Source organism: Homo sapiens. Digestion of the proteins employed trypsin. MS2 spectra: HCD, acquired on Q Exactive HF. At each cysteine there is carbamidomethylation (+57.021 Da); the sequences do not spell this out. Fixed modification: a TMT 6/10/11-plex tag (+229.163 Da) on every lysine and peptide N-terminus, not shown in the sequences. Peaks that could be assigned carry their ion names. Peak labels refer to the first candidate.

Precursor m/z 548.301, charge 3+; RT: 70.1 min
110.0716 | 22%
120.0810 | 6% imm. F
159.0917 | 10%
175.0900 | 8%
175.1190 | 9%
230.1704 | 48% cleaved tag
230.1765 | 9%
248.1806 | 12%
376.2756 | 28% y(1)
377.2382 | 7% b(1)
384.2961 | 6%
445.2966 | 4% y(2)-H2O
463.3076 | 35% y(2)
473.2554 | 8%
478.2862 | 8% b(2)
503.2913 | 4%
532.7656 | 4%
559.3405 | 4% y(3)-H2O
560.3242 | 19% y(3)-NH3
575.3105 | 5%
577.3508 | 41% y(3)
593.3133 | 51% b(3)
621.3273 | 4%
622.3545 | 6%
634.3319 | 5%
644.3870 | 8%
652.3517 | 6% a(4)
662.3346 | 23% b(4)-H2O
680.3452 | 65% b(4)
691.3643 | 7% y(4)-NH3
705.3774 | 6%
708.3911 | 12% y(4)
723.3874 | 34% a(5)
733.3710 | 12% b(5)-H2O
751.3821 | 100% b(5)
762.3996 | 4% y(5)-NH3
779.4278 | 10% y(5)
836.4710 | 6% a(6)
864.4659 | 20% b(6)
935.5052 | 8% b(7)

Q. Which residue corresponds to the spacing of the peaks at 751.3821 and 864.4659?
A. Gap of 113.0838 observed, consistent with residue mass 113.0841 for leucine or isoleucine (L/I).

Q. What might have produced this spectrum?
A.
- FTDSAIAMNSK, 0.99

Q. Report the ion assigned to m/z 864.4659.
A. Peak m/z 864.4659 -> b(6): the first 6 residues (FTDSAI), charge 1+.

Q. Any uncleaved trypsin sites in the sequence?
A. Count: 0.

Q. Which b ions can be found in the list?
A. b1, b2, b3, b4, b5, b6 and b7.